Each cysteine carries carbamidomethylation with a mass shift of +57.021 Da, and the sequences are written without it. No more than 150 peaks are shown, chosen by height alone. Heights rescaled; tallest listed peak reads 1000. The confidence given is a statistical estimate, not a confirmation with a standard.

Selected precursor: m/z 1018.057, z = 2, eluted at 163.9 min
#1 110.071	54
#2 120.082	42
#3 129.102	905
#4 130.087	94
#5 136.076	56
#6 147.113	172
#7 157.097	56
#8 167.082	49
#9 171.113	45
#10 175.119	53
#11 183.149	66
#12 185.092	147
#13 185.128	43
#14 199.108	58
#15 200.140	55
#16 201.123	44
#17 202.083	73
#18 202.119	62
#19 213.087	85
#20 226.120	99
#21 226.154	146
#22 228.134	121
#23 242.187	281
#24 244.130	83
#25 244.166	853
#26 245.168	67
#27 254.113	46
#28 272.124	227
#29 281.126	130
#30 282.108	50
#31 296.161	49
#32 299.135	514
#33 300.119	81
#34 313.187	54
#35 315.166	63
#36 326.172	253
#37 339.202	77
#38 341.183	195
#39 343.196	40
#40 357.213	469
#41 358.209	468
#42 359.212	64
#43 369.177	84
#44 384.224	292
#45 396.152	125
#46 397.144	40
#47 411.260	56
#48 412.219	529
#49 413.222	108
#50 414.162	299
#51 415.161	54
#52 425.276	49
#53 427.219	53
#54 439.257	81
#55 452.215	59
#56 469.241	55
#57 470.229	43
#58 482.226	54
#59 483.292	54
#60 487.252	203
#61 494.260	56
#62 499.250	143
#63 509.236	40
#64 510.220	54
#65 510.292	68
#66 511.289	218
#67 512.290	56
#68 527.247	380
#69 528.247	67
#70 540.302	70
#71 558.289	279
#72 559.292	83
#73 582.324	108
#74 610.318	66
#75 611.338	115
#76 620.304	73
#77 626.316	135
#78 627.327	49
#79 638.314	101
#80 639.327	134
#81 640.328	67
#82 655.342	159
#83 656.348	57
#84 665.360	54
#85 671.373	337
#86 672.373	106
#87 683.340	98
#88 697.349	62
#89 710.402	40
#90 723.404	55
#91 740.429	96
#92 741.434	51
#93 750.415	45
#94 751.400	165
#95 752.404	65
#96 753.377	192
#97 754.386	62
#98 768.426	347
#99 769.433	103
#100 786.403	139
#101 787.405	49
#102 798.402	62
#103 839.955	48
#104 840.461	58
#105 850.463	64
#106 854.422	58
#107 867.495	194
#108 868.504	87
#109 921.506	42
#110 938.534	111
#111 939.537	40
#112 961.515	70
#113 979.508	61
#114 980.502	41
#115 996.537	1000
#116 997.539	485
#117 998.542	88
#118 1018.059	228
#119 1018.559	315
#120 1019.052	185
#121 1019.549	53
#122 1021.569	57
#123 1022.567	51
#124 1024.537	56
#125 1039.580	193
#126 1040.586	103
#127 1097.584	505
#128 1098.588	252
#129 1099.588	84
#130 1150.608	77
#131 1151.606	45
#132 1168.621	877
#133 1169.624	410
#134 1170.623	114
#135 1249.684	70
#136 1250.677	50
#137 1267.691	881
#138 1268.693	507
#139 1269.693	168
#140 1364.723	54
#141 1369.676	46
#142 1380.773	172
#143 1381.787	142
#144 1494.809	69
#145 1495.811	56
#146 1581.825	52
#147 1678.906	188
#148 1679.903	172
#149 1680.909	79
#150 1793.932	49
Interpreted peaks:
147.113 y1
244.166 y2
358.209 y3
487.252 y4
558.289 y5
671.373 y6
786.403 y7
996.537 y9
1097.584 y10
1168.621 y11
1267.691 y12
1380.773 y13
1494.809 y14
1678.906 y16
839.955 y16 2+
1793.932 y17
961.515 y18 2+
242.187 b2
357.213 b3
655.342 b6
768.426 b7
867.495 b8
938.534 b9
1039.580 b10
129.102 y1-H2O
130.087 y1-NH3
226.154 y2-H2O
341.183 y3-NH3
469.241 y4-H2O
470.229 y4-NH3
979.508 y9-NH3
1150.608 y11-H2O
1249.684 y12-H2O
339.202 b3-H2O
638.314 b6-NH3
750.415 b7-H2O
751.400 b7-NH3
850.463 b8-NH3
921.506 b9-NH3
1021.569 b10-H2O
511.289 b10-H2O 2+
740.429 a7
1018.059 precursor 2+
157.097 int PS-CO
167.082 int PS-H2O
171.113 int VA
185.092 int PS
185.128 int IA
199.108 int TP
200.140 int NI-CO
202.083 int SN
213.087 int DP
228.134 int NI
244.130 int KD
281.126 int PSN-H2O
282.108 int DPS-H2O
299.135 int PSN
300.119 int DPS
315.166 int SNI
326.172 int PID
412.219 int PSNI
414.162 int DPSN
427.219 int TPID
439.257 int PIDI
510.292 int PIDIA
582.324 int PSNIVA
245.168 y2 isotope
359.212 y3 isotope
413.222 int PSNI isotope
559.292 y5 isotope
656.348 b6 isotope
672.373 y6 isotope
741.434 a7 isotope
752.404 b7-NH3 isotope
769.433 b7 isotope
787.405 y7 isotope
840.461 y16 2+ isotope
868.504 b8 isotope
939.537 b9 isotope
997.539 y9 isotope
998.542 y9 2nd isotope
1018.559 precursor 2+ isotope
1019.052 precursor 2+ 2nd isotope
1019.549 precursor 2+ 3rd isotope
1022.567 b10-H2O isotope
1040.586 b10 isotope
1098.588 y10 isotope
1099.588 y10 2nd isotope
1151.606 y11-H2O isotope
1169.624 y11 isotope
1170.623 y11 2nd isotope
1250.677 y12-H2O isotope
1268.693 y12 isotope
1269.693 y12 2nd isotope
1381.787 y13 isotope
1495.811 y14 isotope
1679.903 y16 isotope
1680.909 y16 2nd isotope
Proposed sequence: LKDPSNIVATPIDIAENPK
Confidence in the match: 99%
Modifications: none; Chemical formula: C90H151N23O30; Explained intensity: 81%; Bond coverage: 16 of 18; Order not fixed by the main ion series: P4-S5, P11-I12

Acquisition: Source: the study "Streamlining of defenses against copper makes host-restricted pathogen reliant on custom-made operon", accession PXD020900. Source organism: Bordetella bronchiseptica. The sample: material: cells; medium: Stainer-Scholte medium. Digestion enzyme: trypsin. The data come from Q Exactive.